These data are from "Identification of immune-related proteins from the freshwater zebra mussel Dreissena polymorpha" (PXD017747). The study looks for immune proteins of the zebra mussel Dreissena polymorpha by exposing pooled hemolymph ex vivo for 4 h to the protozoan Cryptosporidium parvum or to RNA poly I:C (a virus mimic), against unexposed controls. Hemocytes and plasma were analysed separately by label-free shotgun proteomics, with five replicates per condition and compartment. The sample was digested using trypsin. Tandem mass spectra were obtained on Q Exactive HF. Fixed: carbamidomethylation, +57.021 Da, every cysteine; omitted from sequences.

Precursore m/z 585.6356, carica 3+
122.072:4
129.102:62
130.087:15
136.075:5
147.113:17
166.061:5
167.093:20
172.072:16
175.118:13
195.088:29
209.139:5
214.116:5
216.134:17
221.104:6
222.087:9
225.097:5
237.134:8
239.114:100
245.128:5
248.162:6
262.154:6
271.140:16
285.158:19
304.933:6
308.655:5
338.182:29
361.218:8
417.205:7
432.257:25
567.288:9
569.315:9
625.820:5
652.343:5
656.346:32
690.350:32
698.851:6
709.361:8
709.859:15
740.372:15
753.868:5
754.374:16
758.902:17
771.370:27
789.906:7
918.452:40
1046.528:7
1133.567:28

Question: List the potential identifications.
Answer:
1) THVNGISKFDSHAVSR | 99%

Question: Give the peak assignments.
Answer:
175.118	y1
262.154	y2
361.218	y3
432.257	y4
569.315	y5
285.158	y5^2
656.346	y6
771.370	y7
918.452	y8
1046.528	y9
1133.567	y10
567.288	y10^2
652.343	y12^2
758.902	y14^2
239.114	b2
338.182	b3
709.361	b7
245.128	y2-17
221.104	b2-18
172.072	int NG
209.139	int HV-28
214.116	int VN
216.134	int SK
225.097	int SH
237.134	int HV
271.140	int VNG

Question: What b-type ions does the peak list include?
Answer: b2, b3 and b7.

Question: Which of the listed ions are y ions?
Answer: y1, y2, y3, y4, y5, y6, y7, y8, y9, y10, y12 and y14.

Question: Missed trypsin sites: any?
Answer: Missed sites: 1, after K8.